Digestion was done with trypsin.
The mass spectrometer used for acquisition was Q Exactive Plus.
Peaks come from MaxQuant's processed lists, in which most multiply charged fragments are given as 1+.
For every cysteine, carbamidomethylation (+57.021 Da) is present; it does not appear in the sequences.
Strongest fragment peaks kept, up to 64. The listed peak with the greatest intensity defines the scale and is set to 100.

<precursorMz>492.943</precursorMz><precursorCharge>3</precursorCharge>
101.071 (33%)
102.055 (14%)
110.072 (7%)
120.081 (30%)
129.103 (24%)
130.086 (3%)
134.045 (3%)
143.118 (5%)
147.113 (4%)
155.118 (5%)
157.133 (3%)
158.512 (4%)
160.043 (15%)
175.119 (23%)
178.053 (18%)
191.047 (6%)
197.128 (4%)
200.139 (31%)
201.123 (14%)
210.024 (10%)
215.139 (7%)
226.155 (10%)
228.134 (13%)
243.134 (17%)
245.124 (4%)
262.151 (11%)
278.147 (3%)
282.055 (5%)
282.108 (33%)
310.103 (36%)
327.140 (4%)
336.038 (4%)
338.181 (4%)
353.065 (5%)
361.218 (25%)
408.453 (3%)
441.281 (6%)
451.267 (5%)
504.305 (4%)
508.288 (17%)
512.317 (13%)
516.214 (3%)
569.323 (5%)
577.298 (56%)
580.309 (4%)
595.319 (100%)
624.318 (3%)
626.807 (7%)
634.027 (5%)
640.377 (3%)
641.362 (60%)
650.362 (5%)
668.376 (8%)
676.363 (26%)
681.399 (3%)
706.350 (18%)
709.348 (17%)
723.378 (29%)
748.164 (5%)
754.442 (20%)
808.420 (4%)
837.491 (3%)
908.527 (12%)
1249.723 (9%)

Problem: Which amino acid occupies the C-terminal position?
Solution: R (arginine).

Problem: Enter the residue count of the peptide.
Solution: The peptide has 13 residues.

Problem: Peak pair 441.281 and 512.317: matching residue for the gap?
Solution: Here the gap is 71.036, a match for alanine (A) with its residue mass of 71.037.

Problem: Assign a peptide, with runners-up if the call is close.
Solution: KAQIAELQSFVSR, 0.99

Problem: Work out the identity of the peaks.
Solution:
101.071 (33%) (immonium Q)
102.055 (14%) (immonium E)
110.072 (7%) (unassigned)
120.081 (30%) (immonium F)
129.103 (24%) (unassigned)
130.086 (3%) (unassigned)
134.045 (3%) (unassigned)
143.118 (5%) (unassigned)
147.113 (4%) (unassigned)
155.118 (5%) (unassigned)
157.133 (3%) (unassigned)
158.512 (4%) (unassigned)
160.043 (15%) (unassigned)
175.119 (23%) (y1)
178.053 (18%) (unassigned)
191.047 (6%) (unassigned)
197.128 (4%) (unassigned)
200.139 (31%) (b2)
201.123 (14%) (unassigned)
210.024 (10%) (unassigned)
215.139 (7%) (internal EL-28)
226.155 (10%) (unassigned)
228.134 (13%) (unassigned)
243.134 (17%) (internal EL)
245.124 (4%) (y2-17)
262.151 (11%) (y2)
278.147 (3%) (unassigned)
282.055 (5%) (unassigned)
282.108 (33%) (unassigned)
310.103 (36%) (unassigned)
327.140 (4%) (unassigned)
336.038 (4%) (unassigned)
338.181 (4%) (unassigned)
353.065 (5%) (unassigned)
361.218 (25%) (y3)
408.453 (3%) (unassigned)
441.281 (6%) (b4)
451.267 (5%) (unassigned)
504.305 (4%) (unassigned)
508.288 (17%) (y4)
512.317 (13%) (b5)
516.214 (3%) (unassigned)
569.323 (5%) (unassigned)
577.298 (56%) (unassigned)
580.309 (4%) (unassigned)
595.319 (100%) (y5)
624.318 (3%) (unassigned)
626.807 (7%) (unassigned)
634.027 (5%) (unassigned)
640.377 (3%) (unassigned)
641.362 (60%) (b6)
650.362 (5%) (unassigned)
668.376 (8%) (unassigned)
676.363 (26%) (unassigned)
681.399 (3%) (unassigned)
706.350 (18%) (y6-17)
709.348 (17%) (unassigned)
723.378 (29%) (y6)
748.164 (5%) (unassigned)
754.442 (20%) (b7)
808.420 (4%) (unassigned)
837.491 (3%) (unassigned)
908.527 (12%) (unassigned)
1249.723 (9%) (unassigned)

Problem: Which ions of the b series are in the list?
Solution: b2, b4, b5, b6 and b7.